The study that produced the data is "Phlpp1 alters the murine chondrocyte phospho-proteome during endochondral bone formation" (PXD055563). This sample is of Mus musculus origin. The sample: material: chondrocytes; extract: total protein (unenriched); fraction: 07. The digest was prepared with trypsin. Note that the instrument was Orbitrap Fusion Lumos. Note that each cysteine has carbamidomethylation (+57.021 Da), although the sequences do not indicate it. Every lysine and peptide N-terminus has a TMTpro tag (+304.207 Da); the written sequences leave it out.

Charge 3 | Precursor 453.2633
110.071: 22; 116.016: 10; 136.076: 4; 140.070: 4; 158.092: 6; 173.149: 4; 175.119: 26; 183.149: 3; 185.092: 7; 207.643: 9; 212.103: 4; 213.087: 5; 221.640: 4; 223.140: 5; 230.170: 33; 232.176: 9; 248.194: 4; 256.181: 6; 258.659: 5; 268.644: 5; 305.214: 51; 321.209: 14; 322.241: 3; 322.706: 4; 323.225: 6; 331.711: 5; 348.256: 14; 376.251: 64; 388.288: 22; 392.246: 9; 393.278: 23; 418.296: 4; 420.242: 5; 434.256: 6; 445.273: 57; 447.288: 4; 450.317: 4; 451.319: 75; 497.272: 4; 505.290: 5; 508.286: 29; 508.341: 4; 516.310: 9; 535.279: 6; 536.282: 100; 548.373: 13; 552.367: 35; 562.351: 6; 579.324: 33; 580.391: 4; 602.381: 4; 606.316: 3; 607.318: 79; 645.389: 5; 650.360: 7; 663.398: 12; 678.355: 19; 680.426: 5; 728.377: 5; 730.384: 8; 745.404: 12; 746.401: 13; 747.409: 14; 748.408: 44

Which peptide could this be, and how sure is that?
1. ACAAQTK (prob. 0.99)

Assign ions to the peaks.
305.214 is intact tag; 331.711 is y3-H2O++; 348.256 is a1+; 376.251 is b1+; 451.319 is y1+; 508.286 is a2+; 536.282 is b2+; 552.367 is y2+; 579.324 is a3+; 607.318 is b3+; 650.360 is a4+; 663.398 is y3-NH3+; 678.355 is b4+; 680.426 is y3+

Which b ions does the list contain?
b1, b2, b3 and b4.